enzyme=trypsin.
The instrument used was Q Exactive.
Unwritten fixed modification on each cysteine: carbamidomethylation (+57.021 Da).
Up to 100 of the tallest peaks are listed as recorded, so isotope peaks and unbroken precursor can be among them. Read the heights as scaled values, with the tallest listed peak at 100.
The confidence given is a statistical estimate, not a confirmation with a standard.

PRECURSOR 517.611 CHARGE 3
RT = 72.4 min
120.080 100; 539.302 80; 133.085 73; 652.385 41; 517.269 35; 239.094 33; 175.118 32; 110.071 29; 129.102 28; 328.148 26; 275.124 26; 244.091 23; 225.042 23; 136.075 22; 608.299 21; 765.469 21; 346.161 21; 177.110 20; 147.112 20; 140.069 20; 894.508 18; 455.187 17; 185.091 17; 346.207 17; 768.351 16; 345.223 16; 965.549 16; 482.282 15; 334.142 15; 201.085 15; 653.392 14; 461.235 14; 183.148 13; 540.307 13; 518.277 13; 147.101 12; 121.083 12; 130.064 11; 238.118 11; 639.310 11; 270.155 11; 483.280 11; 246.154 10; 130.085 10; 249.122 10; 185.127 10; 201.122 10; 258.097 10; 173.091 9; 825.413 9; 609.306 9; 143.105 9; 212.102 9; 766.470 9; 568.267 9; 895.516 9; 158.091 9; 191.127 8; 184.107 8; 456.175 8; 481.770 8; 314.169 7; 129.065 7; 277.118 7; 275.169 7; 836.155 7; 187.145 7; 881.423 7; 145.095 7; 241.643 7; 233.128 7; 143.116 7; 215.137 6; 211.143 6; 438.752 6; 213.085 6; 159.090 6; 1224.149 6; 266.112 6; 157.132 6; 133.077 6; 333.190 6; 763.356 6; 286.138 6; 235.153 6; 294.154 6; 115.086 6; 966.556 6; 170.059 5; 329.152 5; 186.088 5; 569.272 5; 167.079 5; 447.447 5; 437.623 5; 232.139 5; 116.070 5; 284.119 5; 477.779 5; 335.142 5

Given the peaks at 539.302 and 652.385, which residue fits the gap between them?
Delta = 113.083; match: leucine or isoleucine (L/I) (residue mass 113.084).

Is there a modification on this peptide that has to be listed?
Nope.

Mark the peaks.
- 175.118: y1 +R
- 246.154: y2 +A
- 345.223: y3 +V
- 482.282: y4 +H
- 241.643: y4 2+
- 539.302: y5 +G
- 270.155: y5 2+
- 652.385: y6 +L
- 765.469: y7 +L
- 894.508: y8 +E
- 965.549: y9 +A
- 158.091: y1-NH3
- 233.128: y4-NH3 2+
- 438.752: y8-H2O 2+
- 212.102: b2-H2O
- 213.085: b2-NH3
- 284.119: b3-NH3
- 455.187: b5-H2O
- 456.175: b5-NH3
- 568.267: b6-H2O
- 639.310: b7-H2O
- 768.351: b8-H2O
- 881.423: b9-H2O
- 244.091: internal AGD
- 286.138: internal GDL
- 294.154: internal GHV
- 314.169: internal LAE
- 110.071: immonium H
- 540.307: y5 isotope
- 569.272: b6-H2O isotope
- 653.392: y6 isotope
- 766.470: y7 isotope
- 895.516: y8 isotope
- 966.556: y9 isotope

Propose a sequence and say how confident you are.
1. QTAGDLAELLGHVAR - 0.99

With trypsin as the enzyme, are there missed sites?
None.

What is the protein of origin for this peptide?
Putative Amylo-alpha-1,6-glucosidase (NITMOv2_2514, A0A0K2GEB6), residues 466 to 480.

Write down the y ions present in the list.
y1, y2, y3, y4, y5, y6, y7, y8 and y9.

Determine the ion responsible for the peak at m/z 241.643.
m/z 241.643 is identified as y4 2+, representing the last 4 residues (HVAR), charge 2+.